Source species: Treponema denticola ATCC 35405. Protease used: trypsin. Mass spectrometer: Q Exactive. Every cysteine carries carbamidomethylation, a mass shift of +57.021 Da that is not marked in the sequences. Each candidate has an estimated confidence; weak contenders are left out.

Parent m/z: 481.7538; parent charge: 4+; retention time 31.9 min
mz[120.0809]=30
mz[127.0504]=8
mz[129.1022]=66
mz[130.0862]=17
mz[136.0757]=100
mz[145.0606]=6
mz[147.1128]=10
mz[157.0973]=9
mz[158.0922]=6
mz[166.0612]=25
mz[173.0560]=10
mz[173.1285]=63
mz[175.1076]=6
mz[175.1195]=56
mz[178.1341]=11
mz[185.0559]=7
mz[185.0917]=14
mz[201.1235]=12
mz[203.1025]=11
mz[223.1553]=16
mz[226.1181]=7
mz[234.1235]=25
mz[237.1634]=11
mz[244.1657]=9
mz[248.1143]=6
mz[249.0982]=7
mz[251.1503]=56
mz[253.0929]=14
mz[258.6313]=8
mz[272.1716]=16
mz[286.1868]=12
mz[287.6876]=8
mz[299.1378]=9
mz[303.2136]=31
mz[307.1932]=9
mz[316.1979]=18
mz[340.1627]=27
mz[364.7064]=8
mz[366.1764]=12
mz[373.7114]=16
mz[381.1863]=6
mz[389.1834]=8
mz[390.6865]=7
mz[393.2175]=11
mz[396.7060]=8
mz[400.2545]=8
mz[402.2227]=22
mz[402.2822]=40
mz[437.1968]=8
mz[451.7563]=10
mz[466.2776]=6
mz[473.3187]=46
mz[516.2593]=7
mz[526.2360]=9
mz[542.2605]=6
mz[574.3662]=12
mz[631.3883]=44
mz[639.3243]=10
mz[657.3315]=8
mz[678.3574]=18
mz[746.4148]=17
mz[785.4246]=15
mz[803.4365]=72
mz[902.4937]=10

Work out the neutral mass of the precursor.
The value is 1922.986 Da, the product of (m/z − 1.00728) and 4.

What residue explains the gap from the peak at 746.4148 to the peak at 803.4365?
It works out to 57.0217, which fits glycine (G) (residue mass 57.0215).

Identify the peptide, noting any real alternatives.
LHDKYYTTVGN[+0.9840]GTAVKR
Chance of being right: 0.99
Next best: none in contention

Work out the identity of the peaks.
175.1195 -> y1 | 303.2136 -> y2 | 402.2822 -> y3 | 473.3187 -> y4 | 237.1634 -> y4++ | 574.3662 -> y5 | 287.6876 -> y5++ | 631.3883 -> y6 | 316.1979 -> y6++ | 746.4148 -> y7 | 373.7114 -> y7++ | 803.4365 -> y8 | 402.2227 -> y8++ | 451.7563 -> y9++ | 251.1503 -> b2 | 366.1764 -> b3 | 657.3315 -> b5 | 158.0922 -> y1-NH3 | 286.1868 -> y2-NH3 | 307.1932 -> y6-H2O++ | 364.7064 -> y7-H2O++ | 785.4246 -> y8-H2O | 393.2175 -> y8-H2O++ | 639.3243 -> b5-H2O | 223.1553 -> a2 | 129.1022 -> internal-VG-CO | 145.0606 -> internal-GN[+0.9840]-CO | 157.0973 -> internal-VG | 173.0560 -> internal-GN[+0.9840] | 173.1285 -> internal-TV-CO | 175.1076 -> internal-TT-CO | 185.0917 -> internal-TT-H2O | 201.1235 -> internal-TV | 203.1025 -> internal-TT | 253.0929 -> internal-HD | 381.1863 -> internal-HDK | 400.2545 -> internal-TAVK | 136.0757 -> immonium Y